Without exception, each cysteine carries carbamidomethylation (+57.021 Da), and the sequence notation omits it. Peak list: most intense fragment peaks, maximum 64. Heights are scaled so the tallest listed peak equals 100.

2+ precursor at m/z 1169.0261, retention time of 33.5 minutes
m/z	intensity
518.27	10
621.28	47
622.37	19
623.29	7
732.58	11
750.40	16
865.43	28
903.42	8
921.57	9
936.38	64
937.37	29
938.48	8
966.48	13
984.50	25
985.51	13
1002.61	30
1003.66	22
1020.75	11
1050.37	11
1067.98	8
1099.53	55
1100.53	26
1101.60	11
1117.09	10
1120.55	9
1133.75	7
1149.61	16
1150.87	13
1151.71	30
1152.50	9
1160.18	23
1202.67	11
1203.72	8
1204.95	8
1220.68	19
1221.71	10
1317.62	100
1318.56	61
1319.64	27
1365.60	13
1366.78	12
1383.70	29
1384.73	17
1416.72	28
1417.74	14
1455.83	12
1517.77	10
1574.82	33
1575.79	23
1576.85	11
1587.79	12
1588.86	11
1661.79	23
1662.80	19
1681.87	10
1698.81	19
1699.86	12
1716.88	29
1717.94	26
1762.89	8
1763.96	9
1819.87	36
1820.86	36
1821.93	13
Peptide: AMTTIGTSGTVFAYADEPMMDK (0.99)
Calculated monoisotopic mass: 2336.0375 Da | Matched intensity: 77% | Cleavages seen: 14 of 21 | Order taken from the database: T3-I5, F12-A13, P18-K22
Ion assignments: y5 (621.28); y6 (750.40); y7 (865.43); y8 (936.38); y9 (1099.53); y11 (1317.62); y12 (1416.72); y13 (1517.77); y14 (1574.82); y15 (1661.79); y16 (1762.89); y17 (1819.87); y20^2 (1067.98); y21^2 (1133.75); b5 (518.27); b10 (921.57); b16 (1587.79); b17 (1716.88); b10-H2O (903.42); b11-H2O (1002.61); b12-H2O (1149.61); b13-H2O (1220.68); b14-H2O (1383.70); b17-H2O (1698.81); parent-H2O^2 (1160.18); y5+i (622.37); y8+i (937.37); b11-H2O+i (1003.66); y9+i (1100.53); b13-H2O+i (1221.71); y11+i (1318.56); b14-H2O+i (1384.73); y12+i (1417.74); y14+i (1575.79); b16+i (1588.86); y15+i (1662.80); b17-H2O+i (1699.86); b17+i (1717.94); y16+i (1763.96); y17+i (1820.86)

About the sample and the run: The sample under study is from Eubacterium limosum. Protease used: trypsin. The mass spectrometer was Orbitrap Fusion. Fragment tolerance: 0.5 m/z.